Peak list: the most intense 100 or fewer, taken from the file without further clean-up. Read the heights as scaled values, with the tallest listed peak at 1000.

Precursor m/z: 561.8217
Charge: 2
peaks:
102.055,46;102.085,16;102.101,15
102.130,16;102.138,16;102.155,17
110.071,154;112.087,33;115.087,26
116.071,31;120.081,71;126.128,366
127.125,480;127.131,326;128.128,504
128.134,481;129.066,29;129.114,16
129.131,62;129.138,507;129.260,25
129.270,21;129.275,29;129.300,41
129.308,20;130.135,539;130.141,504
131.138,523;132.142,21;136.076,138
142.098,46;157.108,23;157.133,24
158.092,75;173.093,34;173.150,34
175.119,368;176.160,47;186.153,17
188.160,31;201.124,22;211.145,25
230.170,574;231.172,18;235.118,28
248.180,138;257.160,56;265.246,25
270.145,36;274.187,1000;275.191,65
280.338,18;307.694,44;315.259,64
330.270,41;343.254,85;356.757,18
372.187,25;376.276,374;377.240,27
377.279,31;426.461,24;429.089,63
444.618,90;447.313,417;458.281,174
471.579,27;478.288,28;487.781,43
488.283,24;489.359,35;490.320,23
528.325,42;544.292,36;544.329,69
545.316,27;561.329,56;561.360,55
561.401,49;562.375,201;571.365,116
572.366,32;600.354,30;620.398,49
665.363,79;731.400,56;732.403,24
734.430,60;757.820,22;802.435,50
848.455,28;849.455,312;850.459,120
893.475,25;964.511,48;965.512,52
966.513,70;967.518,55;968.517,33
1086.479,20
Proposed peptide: [+229.1629]-IDLYDVR [99%]
Theoretical neutral mass: 1121.6284 Da | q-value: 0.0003 | Observed mass: 1121.629 Da
Assignments:
ion	m/z
y1 +R	175.12
y2 +V	274.19
y5 +LYD	665.36
b1 +[+229.1629]-I	343.25
b2 +D	458.28
b3 +L	571.37
b4 +Y	734.43
b5 +D	849.46
y1-H2O	157.11
y1-NH3	158.09
y2-NH3	257.16
y3-NH3	372.19
a1	315.26
imm R-NH3	112.09
imm R	129.11
imm Y	136.08
cleaved tag	230.17
reporter	126.13
reporter	127.13
reporter	127.13
reporter	128.13
reporter	128.13
reporter	129.13
reporter	129.14
reporter	130.14
reporter	130.14
reporter	131.14
reporter 13C	132.14
cleaved tag 13C	231.17
y2 13C	275.19
b3 13C	572.37
b5 13C	850.46

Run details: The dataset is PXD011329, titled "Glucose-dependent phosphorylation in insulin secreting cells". The sample originates from Rattus norvegicus. The sample: strain: INS-1E; material: cell lysate; medium: Krebs-Ringer bicarbonate HEPES buffer; multiplexed conditions: high glucose 16.7 mM and low glucose 2.5 mM at 5, 30 and 60 min. Enzyme used for proteolysis: trypsin. Tandem mass spectra were obtained on LTQ Orbitrap Elite.